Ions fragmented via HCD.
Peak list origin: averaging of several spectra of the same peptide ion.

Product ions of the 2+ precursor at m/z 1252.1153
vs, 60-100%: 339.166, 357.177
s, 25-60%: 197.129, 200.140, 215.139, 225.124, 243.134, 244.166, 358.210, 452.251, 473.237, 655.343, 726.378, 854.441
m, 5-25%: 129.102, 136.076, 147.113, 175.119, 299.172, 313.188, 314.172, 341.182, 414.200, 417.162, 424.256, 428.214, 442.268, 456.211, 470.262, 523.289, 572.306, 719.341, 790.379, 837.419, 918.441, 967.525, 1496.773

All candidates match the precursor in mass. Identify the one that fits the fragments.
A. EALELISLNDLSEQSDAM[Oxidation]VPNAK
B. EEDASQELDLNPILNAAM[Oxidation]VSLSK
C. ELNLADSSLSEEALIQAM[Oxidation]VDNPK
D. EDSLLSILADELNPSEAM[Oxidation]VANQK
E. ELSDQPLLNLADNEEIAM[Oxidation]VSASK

Final answer: C, ELNLADSSLSEEALIQAM[Oxidation]VDNPK. The counts of b and y ions that match are 2 for A, 1 for B, 12 for C, 1 for D and 2 for E.

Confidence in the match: confident
Assigned peaks:
  339.166 b3-H2O+
  357.177 b3+
  244.166 y2+
  243.134 b2+
  215.139 a2+
  225.124 b2-H2O+
  358.210 y3+
  452.251 b4-H2O+
  473.237 y4+
  655.343 y6-CH4SO+
  726.378 y7-CH4SO+
  854.441 y8-CH4SO+
  572.306 y5+
  918.441 y8+
  790.379 y7+
  456.211 y4-NH3+
  147.113 y1+
  967.525 y9-CH4SO+
  129.102 y1-H2O+
  470.262 b4+
  837.419 y15++
  417.162 int SEEA
  523.289 b5-H2O+
  299.172 int NLA
  414.200 int NLAD
  442.268 a4+
  341.182 y3-NH3+
  719.341 y6+
  1496.773 y14-CH4SO+
  314.172 int EAL
  313.188 int IQA